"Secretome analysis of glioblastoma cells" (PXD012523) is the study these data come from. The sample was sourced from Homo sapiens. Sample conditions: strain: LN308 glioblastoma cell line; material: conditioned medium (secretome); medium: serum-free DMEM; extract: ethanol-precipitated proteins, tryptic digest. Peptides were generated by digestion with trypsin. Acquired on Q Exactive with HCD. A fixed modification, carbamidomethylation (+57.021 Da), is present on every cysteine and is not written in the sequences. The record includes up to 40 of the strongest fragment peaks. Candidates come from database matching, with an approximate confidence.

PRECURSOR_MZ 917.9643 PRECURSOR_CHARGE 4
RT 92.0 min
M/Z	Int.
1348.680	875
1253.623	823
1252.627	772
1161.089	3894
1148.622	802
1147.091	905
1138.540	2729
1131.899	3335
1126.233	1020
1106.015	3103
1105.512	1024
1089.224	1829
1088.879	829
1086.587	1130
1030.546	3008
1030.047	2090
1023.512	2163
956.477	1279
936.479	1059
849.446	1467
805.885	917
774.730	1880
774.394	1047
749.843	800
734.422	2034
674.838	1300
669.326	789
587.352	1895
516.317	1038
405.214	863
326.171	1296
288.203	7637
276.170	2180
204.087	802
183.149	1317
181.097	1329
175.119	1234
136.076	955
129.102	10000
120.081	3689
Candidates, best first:
1. FKETTRPFSNECLGTTRPVVPIDSSDFALDIR (90%)
Modified residues: only the fixed ones | Formula: C161H254N44O52S | Theoretical neutral mass: 3667.8304 Da | Precursor mass error: -0.6 ppm | From protein: Peptidyl-glycine alpha-amidating monooxygenase (PAM, P19021) | Protein positions: 31-62 | Species: Homo sapiens | Precursor neutral mass: 3667.828 Da
Peak identities: {"175.12": "y(1)+", "288.20": "y(2)+", "516.32": "y(4)+", "587.35": "y(5)+", "734.42": "y(6)+", "849.45": "y(7)+", "936.48": "y(8)+", "1023.51": "y(9)+", "1138.54": "y(10)+", "1348.68": "y(12)+", "674.84": "y(12)++", "1030.05": "y(19)++", "1086.59": "y(20)++", "1088.88": "y(29)+++", "1131.90": "y(30)+++", "276.17": "b(2)+", "405.21": "b(3)+", "669.33": "b(11)++", "805.89": "b(13)++", "1161.09": "b(20)++", "774.39": "b(20)+++", "326.17": "internal PID", "120.08": "imm. F", "774.73": "b(20)+++ 13C", "1030.55": "y(19)++ 13C"}